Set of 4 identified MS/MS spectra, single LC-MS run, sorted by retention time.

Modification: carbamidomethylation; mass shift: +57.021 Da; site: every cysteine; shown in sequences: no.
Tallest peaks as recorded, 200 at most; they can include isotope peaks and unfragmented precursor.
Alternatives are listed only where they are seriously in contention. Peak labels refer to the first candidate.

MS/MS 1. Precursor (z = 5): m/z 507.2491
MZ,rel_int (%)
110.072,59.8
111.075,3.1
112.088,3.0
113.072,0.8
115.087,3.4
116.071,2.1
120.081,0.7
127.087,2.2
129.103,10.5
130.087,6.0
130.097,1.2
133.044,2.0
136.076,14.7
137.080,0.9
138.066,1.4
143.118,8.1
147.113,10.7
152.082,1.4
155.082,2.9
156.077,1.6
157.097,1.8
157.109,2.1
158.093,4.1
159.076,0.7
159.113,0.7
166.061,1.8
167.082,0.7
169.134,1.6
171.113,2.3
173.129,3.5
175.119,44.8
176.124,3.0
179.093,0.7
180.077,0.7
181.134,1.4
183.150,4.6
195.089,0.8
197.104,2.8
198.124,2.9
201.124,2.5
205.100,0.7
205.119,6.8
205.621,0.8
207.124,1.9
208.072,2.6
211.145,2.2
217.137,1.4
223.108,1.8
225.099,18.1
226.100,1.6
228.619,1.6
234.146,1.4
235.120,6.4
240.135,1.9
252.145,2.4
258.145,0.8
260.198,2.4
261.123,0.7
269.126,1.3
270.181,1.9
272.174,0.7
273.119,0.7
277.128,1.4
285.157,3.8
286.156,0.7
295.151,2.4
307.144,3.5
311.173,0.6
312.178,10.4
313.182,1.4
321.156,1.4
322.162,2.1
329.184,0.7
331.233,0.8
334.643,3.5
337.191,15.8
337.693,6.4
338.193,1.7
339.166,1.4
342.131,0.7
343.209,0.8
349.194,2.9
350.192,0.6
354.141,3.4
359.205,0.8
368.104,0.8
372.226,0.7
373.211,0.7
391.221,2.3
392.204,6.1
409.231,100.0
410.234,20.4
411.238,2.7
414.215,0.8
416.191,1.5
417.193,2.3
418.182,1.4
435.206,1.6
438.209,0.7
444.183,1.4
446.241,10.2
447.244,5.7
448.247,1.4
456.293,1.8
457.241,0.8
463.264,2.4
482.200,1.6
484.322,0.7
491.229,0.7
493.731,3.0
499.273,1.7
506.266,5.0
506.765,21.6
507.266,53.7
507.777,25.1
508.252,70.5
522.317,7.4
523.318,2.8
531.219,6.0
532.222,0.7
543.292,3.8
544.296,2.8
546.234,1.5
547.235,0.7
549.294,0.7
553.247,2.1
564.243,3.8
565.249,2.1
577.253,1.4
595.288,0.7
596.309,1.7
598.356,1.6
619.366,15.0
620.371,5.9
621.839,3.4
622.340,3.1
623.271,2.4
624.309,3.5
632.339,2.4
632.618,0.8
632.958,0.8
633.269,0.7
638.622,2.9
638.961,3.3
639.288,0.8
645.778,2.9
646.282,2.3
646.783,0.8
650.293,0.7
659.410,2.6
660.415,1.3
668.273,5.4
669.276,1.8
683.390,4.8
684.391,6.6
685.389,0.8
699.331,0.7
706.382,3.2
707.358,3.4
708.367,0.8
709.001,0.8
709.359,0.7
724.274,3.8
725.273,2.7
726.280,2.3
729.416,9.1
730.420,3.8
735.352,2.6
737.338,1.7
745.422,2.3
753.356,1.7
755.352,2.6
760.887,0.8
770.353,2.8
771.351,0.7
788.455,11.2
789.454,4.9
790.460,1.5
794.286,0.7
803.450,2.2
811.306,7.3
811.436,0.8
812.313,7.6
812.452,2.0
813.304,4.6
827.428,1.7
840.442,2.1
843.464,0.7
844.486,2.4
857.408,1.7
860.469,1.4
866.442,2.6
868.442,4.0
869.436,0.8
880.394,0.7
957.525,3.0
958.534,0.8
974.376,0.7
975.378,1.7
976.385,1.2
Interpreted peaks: 175.12 y1, 312.18 y2, 409.23 y3, 205.12 y3 2+, 522.32 y4, 619.37 y5, 207.12 y5 3+, 803.45 y7, 860.47 y8, 957.53 y9, 621.84 y11 2+, 760.89 y13 2+, 225.10 b2, 553.25 b5, 277.13 b5 2+, 668.27 b6, 334.64 b6 2+, 645.78 b11 2+, 577.25 b15 3+, 638.62 b17 3+, 157.11 y1-H2O, 158.09 y1-NH3, 295.15 y2-NH3, 391.22 y3-H2O, 392.20 y3-NH3, 197.10 a2, 127.09 internal PG-CO, 155.08 internal PG, 183.15 internal PL-CO, 211.15 internal PL, 235.12 internal PH, 339.17 internal PGPS, 416.19 internal SGRD, 444.18 internal GRDD, 508.25 internal TSRY, 564.24 internal RYDE, 110.07 imm. H, 112.09 imm. R-NH3, 136.08 imm. Y, 111.08 imm. H 13C, 137.08 imm. Y 13C, 176.12 y1 13C, 205.62 y3 2+ 13C, 226.10 b2 13C, 313.18 y2 13C, 410.23 y3 13C, 411.24 y3 13C2, 523.32 y4 13C, 565.25 internal RYDE 13C, 620.37 y5 13C, 622.34 y11 2+ 13C, 638.96 b17 3+ 13C, 646.28 b11 2+ 13C, 646.78 b11 2+ 13C2, 669.28 b6 13C, 958.53 y9 13C
Proposed sequence: HSGRDDTSRYDERPGPSPLPHR 99%
Calculated mass: 2531.2014 Da
Error: +3.0 ppm
Intensity explained: 52%
Cleavages seen: 13 of 21

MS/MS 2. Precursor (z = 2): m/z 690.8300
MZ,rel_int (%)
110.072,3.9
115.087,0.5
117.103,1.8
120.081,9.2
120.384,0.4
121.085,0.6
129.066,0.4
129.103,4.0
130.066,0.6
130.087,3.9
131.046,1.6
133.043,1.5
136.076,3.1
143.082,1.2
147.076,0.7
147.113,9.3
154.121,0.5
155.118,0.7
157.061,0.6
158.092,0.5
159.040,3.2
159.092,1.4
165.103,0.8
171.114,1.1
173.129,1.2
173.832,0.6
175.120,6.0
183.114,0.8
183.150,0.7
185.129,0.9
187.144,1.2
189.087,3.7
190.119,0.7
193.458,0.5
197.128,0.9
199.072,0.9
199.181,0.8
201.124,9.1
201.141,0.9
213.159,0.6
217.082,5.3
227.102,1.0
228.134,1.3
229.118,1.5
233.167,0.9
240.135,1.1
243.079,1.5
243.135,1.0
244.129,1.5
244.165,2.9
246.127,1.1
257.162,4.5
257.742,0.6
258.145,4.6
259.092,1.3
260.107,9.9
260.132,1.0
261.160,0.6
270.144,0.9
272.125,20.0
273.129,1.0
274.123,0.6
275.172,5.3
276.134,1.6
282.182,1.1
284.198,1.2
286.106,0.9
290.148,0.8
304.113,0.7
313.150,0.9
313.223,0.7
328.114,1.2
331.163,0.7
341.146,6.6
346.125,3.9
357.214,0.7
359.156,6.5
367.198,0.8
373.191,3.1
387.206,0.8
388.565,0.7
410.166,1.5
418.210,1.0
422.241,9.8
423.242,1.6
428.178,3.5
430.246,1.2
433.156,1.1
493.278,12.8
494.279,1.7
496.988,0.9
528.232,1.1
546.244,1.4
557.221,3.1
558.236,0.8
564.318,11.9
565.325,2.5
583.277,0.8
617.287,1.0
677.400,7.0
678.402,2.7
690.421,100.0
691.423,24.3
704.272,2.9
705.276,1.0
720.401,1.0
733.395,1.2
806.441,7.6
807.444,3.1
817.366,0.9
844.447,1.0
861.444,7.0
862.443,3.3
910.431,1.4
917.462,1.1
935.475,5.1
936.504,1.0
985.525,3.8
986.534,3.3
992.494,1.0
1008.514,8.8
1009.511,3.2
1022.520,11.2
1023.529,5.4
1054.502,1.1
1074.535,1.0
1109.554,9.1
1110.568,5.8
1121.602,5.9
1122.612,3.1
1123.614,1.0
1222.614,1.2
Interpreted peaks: 147.11 y1, 275.17 y2, 422.24 y3, 493.28 y4, 564.32 y5, 677.40 y6, 806.44 y7, 935.48 y8, 1022.52 y9, 1109.55 y10, 159.04 b1, 272.13 b2, 359.16 b3, 704.27 b6, 817.37 b7, 129.10 y1-H2O, 130.09 y1-NH3, 257.16 y2-H2O, 258.15 y2-NH3, 341.15 b3-H2O, 428.18 b4-H2O, 557.22 b5-H2O, 131.05 a1, 244.13 a2, 331.16 a3, 115.09 internal AA-CO, 143.08 internal AA, 173.13 internal LS-CO, 183.11 internal LS-H2O, 185.13 internal LA, 189.09 internal SE-CO, 199.07 internal SE-H2O, 201.12 internal LS, 217.08 internal SE, 243.14 internal EL, 259.09 internal EE, 276.13 internal FQ, 286.11 internal SSE-H2O, 290.15 internal AAF, 304.11 internal SSE, 328.11 internal SEE-H2O, 346.13 internal SEE, 418.21 internal AAFQ, 433.16 internal SSEE, 120.08 imm. F, 121.09 imm. F 13C, 273.13 b2 13C, 423.24 y3 13C, 494.28 y4 13C, 565.33 y5 13C, 678.40 y6 13C, 705.28 b6 13C, 807.44 y7 13C, 1023.53 y9 13C
Proposed sequence: [Carbamyl]-DLSSEELAAFQK 90%
Calculated mass: 1379.6569 Da
Error: -8.3 ppm
Intensity explained: 47%
Cleavages seen: 11 of 11

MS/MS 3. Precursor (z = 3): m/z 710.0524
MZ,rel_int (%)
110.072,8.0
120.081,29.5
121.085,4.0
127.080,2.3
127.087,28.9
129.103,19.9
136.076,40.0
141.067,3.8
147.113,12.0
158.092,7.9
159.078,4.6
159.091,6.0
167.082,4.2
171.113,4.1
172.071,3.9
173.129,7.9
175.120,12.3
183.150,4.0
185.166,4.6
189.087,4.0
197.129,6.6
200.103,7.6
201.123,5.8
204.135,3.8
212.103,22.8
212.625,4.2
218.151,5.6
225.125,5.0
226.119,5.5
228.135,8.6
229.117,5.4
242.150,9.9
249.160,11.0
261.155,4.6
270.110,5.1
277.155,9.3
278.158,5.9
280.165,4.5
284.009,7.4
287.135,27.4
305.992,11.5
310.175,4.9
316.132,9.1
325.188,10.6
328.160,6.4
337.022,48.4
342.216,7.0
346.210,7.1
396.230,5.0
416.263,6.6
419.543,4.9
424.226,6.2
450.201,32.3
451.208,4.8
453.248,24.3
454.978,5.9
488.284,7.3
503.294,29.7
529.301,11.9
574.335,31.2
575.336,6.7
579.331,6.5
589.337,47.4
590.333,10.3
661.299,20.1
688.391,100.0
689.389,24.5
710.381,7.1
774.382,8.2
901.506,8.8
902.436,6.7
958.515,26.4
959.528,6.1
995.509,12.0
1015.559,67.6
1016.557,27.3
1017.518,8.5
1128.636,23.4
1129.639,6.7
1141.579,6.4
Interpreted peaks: 147.11 y1, 218.15 y2, 346.21 y3, 488.28 y5, 589.34 y6, 688.39 y7, 901.51 y9, 958.52 y10, 1015.56 y11, 1128.64 y12, 129.10 y1-H2O, 201.12 y2-NH3, 228.14 internal IGG, 325.19 internal PNL, 328.16 internal GGNV, 453.25 internal PNLQ, 136.08 imm. Y, 689.39 y7 13C, 1016.56 y11 13C, 1129.64 y12 13C
Proposed sequence: [Acetyl]-DKYPNLQVIGGNVVTAAQAK 90% or DK[Acetyl]YPNLQVIGGNVVTAAQAK 10%
Calculated mass: 2127.1324 Da
Error: +1.4 ppm
Intensity explained: 44%
Cleavages seen: 10 of 19

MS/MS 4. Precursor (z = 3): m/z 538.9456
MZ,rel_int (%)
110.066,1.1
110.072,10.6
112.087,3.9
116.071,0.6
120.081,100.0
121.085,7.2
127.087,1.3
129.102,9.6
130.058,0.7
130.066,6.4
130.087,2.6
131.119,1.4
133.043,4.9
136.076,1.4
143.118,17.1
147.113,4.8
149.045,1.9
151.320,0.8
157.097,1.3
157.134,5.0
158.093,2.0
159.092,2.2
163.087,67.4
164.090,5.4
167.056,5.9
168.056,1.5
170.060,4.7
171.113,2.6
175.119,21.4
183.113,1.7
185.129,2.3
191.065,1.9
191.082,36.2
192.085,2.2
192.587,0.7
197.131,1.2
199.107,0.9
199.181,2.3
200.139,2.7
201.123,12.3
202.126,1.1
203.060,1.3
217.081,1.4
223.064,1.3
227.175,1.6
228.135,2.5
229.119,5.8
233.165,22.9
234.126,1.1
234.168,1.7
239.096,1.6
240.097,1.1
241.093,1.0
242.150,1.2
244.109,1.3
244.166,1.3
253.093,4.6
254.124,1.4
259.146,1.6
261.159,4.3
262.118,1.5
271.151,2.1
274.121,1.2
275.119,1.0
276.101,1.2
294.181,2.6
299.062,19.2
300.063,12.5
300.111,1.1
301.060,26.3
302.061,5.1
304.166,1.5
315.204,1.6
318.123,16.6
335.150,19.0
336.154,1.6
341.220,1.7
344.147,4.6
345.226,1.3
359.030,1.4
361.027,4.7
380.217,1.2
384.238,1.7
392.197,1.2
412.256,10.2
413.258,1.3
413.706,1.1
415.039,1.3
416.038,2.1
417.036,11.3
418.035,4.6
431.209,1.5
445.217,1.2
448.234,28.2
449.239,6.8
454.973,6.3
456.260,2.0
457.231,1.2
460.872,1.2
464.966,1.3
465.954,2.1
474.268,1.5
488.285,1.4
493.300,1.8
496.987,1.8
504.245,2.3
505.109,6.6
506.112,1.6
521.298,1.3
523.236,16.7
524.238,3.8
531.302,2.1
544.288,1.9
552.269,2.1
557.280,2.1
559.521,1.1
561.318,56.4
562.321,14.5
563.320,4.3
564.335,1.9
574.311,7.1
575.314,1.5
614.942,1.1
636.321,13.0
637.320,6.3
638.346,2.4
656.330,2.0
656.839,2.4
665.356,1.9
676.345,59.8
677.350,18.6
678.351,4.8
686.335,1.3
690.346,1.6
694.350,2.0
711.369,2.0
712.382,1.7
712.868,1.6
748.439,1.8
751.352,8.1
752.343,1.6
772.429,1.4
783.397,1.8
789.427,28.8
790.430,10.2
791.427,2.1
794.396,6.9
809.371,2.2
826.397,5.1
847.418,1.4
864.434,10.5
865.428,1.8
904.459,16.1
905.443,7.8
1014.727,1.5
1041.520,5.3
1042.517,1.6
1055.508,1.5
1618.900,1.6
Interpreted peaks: 175.12 y1, 335.15 y2, 448.23 y3, 561.32 y4, 676.35 y5, 789.43 y6, 904.46 y7, 1041.52 y8, 656.33 y10 2+, 191.08 b1, 304.17 b2, 574.31 b4, 711.37 b5, 826.40 b6, 413.71 b6 2+, 158.09 y1-NH3, 318.12 y2-NH3, 431.21 y3-NH3, 544.29 y4-NH3, 557.28 b4-NH3, 809.37 b6-NH3, 163.09 a1, 199.18 internal LI-CO, 200.14 internal LN-CO, 201.12 internal DL-CO, 227.18 internal LI, 228.14 internal LN, 229.12 internal DL, 253.09 internal HD, 271.15 internal NR, 274.12 internal IC, 344.15 internal DLD, 384.24 internal LNR, 457.23 internal DLDL, 521.30 internal LNRH, 523.24 internal NRHD, 110.07 imm. H, 112.09 imm. R-NH3, 120.08 imm. F, 133.04 imm. C(cam), 121.09 imm. F 13C, 164.09 a1 13C, 192.09 b1 13C, 202.13 internal DL-CO 13C, 336.15 y2 13C, 449.24 y3 13C, 524.24 internal NRHD 13C, 562.32 y4 13C, 563.32 y4 13C2, 575.31 b4 13C, 677.35 y5 13C, 678.35 y5 13C2, 790.43 y6 13C, 791.43 y6 13C2, 1042.52 y8 13C
Proposed sequence: [Carbamyl]-FLNRHDLDLICR 99%
Calculated mass: 1613.8096 Da
Error: +3.3 ppm
Intensity explained: 64%
Cleavages seen: 10 of 11

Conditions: Taxonomy: Homo sapiens. Sample conditions: strain: HEK293T; material: cells; method: Q Exactive, data-dependent MS/MS. For digestion, trypsin was used. Fragmentation method: HCD.